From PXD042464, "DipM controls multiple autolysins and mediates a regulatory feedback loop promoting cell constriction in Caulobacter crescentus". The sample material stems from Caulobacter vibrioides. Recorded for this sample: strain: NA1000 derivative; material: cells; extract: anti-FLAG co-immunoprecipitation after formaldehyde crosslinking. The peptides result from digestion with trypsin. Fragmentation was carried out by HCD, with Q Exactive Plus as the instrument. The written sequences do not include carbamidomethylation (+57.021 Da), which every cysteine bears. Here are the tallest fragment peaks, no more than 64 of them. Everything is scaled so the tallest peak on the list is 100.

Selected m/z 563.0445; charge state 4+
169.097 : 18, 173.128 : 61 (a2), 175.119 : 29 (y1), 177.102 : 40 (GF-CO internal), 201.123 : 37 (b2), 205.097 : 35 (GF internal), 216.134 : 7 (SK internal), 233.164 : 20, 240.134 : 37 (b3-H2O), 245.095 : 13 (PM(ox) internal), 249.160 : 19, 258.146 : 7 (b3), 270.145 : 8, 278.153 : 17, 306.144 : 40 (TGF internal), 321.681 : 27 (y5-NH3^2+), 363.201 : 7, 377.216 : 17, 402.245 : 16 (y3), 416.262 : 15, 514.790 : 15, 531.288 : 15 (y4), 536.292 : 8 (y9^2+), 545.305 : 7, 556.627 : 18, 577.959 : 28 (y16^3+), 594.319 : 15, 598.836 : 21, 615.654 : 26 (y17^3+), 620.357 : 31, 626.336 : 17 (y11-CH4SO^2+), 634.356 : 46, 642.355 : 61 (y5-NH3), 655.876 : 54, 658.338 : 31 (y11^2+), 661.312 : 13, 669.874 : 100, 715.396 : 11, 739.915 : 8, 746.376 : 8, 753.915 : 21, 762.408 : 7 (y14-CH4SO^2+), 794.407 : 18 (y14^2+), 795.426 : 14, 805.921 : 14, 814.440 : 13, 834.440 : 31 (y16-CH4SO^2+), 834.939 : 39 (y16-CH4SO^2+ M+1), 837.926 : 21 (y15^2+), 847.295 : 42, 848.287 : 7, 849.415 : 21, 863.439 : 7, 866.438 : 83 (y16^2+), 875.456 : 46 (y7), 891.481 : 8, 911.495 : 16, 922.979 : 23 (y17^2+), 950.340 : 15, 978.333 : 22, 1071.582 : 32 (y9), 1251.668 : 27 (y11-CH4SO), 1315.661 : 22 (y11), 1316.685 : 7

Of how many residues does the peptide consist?
Its length is 21 residues.

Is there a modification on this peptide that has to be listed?
Yep: oxidation on M12.

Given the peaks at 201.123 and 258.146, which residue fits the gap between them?
The gap is 57.023, which matches glycine (G), residue mass 57.021.

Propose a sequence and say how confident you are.
VTGFLGSGSKPM(ox)PVSEKEVQR
Reliability: 99%

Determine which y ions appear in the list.
y1, y3, y4, y7, y9, y11, y14, y15, y16 and y17.